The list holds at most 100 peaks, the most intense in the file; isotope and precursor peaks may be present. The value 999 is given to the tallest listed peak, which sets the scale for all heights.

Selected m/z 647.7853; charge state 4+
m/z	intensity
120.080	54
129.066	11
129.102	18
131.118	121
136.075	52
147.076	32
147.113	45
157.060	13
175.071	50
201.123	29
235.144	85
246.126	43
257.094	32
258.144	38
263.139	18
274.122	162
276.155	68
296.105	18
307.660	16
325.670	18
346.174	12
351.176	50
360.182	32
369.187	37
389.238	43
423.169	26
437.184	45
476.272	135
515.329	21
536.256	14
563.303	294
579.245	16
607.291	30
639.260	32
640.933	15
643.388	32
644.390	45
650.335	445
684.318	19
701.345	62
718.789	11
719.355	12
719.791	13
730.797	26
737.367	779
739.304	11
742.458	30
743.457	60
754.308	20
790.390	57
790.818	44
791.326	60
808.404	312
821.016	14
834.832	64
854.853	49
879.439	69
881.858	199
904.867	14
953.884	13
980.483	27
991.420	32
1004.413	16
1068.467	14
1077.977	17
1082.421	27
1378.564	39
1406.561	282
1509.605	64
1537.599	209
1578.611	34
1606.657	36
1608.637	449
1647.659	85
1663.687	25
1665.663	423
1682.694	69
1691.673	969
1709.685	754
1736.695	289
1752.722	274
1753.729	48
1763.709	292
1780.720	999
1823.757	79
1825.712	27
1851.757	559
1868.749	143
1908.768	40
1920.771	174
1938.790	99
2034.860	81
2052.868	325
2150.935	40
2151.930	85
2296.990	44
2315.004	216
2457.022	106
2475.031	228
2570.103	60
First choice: LC[+57.0215]YVALDFEQEMATAASSSSLEK + a calcium ion in place of two protons (+37.947 Da) (site open)
Probability correct: 90%
Other contenders: -
Neutral mass: 2587.112 Da
Peak annotations: 120.080 [imm(F)]; 129.102 [y1-H2O]; 136.075 [imm(Y)]; 147.076 [internal SS-CO]; 147.113 [y1]; 157.060 [internal SS-H2O]; 175.071 [internal SS]; 201.123 [internal SL]; 235.144 [internal YV-CO]; 246.126 [a2]; 258.144 [y2-H2O]; 263.139 [internal YV]; 274.122 [b2]; 276.155 [y2]; 325.670 [y6^2]; 360.182 [y7-H2O^2]; 369.187 [y7^2]; 389.238 [y3]; 423.169 [internal C[+57.0215]YV]; 437.184 [b3]; 476.272 [y4]; 536.256 [b4]; 563.303 [y5]; 607.291 [b5]; 650.335 [y6]; 719.355 [y7-H2O]; 730.797 [y14-NH3^2]; 737.367 [y7]; 739.304 [y14^2]; 790.390 [y8-H2O]; 808.404 [y8]; 879.439 [y9]; 980.483 [y10]; 991.420 [y18^2]; 1378.564 [a11]; 1406.561 [b11]; 1509.605 [a12]; 1537.599 [b12]; 1606.657 [y15]; 1608.637 [b13]; 1691.673 [b14-H2O]; 1709.685 [b14]; 1736.695 [y16-NH3]; 1752.722 [a15]; 1753.729 [a15 13C]; 1763.709 [b15-NH3]; 1780.720 [b15]; 1823.757 [a16]; 1851.757 [b16]; 1868.749 [y17]; 1920.771 [b17-H2O]; 1938.790 [b17]; 2034.860 [y19-H2O]; 2052.868 [y19]; 2151.930 [y20]; 2296.990 [y21-H2O]; 2315.004 [y21]; 2457.022 [y22-H2O]; 2475.031 [y22]

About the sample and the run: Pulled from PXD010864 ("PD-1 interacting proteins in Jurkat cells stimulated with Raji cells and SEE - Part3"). In terms of species, the sample is from Homo sapiens. The digesting enzyme was trypsin. Tandem mass spectra were obtained on Orbitrap Fusion Lumos. Note that fragments of known charge are reported as if singly charged.